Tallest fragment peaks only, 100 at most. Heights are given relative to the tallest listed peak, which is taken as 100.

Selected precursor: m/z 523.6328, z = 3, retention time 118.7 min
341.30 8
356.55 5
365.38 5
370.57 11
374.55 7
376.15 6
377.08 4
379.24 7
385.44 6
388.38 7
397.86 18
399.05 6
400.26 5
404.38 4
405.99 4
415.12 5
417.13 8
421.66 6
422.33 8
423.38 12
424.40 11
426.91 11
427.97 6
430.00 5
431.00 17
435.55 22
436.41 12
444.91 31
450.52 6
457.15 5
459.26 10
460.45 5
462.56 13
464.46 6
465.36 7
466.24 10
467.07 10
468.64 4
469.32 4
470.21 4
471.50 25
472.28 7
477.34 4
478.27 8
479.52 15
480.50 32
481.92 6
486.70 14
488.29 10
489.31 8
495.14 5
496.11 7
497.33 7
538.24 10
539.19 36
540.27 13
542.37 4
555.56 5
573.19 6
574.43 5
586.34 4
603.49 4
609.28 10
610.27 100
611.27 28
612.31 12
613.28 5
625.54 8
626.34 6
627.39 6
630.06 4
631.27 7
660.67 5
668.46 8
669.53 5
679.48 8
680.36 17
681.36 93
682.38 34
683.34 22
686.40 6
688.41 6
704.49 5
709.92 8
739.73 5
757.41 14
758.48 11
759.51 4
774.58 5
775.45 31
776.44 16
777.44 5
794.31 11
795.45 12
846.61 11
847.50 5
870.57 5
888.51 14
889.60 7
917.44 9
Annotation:
539.19	y4
610.27	y5
681.36	y6
397.86	y7²⁺
704.49	b6
775.45	b7
888.51	b8
444.91	b8²⁺
480.50	b9²⁺
686.40	b6-H2O
757.41	b7-H2O
611.27	y5 13C
682.38	y6 13C
776.44	b7 13C
889.60	b8 13C
Suggested sequence: EK(+4)DILTAIAADLC(cam)K(+4) (very high)
Formula: C67H109[2H]8N17O23S | Calculated monoisotopic mass: 1567.8731 Da | Precursor mass error: +2.2 ppm | Explained intensity: 41% | Bonds covered: 5 of 13 | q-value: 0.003 | Source protein: Aldehyde dehydrogenase family 3 member A2 (ALDH3A2, P51648) | Position in protein: 38-51 | Species: Homo sapiens | Observed mass: 1567.877 Da

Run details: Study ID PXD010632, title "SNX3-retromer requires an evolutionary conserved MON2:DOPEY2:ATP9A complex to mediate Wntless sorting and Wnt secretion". The biological source of the sample is Homo sapiens. Experimental condition: strain: RPE-1; material: cell lysate; extract: GFP nanotrap immunoprecipitation; silac channels: GFP (light), GFP-SNX3 (medium), GFP-SNX12 (heavy). Proteins were proteolysed with trypsin. Note that the data were acquired on LTQ Orbitrap Velos with CID fragmentation. Fragments were measured at unit resolution, so match them within 0.5 m/z.